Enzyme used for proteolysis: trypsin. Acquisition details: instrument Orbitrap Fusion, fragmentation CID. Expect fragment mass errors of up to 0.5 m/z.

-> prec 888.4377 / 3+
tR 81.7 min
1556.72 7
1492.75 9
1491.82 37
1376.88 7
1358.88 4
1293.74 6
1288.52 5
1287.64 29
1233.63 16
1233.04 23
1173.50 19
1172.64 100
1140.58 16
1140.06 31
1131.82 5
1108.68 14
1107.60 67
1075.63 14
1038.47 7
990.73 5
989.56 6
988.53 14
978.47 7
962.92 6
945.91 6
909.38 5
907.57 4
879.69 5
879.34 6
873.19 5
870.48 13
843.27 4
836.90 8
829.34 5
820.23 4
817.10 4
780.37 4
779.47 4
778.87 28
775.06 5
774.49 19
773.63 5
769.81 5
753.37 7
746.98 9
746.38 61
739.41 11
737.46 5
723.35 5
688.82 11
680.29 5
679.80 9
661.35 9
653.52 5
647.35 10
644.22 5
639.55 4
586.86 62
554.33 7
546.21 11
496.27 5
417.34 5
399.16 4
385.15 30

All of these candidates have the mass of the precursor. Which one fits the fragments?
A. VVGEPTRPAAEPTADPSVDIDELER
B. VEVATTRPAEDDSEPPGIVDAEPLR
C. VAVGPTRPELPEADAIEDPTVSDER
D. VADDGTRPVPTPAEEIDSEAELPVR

A fits best. Ion matches (b and y): 32 for A, 4 for B, 5 for C and 3 for D.

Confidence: 99%
Fragment ions: {"417.34": "y3", "546.21": "y4", "661.35": "y5", "774.49": "y6", "988.53": "y8", "1075.63": "y9", "1172.64": "y10", "586.86": "y10(2+)", "1287.64": "y11", "1556.72": "y14", "778.87": "y14(2+)", "962.92": "y18(2+)", "1140.06": "y21(2+)", "1233.04": "y23(2+)", "385.15": "b4", "739.41": "b7", "907.57": "b9", "978.47": "b10", "1107.60": "b11", "554.33": "b11(2+)", "653.52": "b13(2+)", "1376.88": "b14", "688.82": "b14(2+)", "1491.82": "b15", "746.38": "b15(2+)", "737.46": "b15-H2O(2+)", "679.80": "y12(2+) or b14-H2O(2+)", "989.56": "y8 isotope", "1108.68": "b11 isotope", "1173.50": "y10 isotope", "1288.52": "y11 isotope", "1492.75": "b15 isotope"}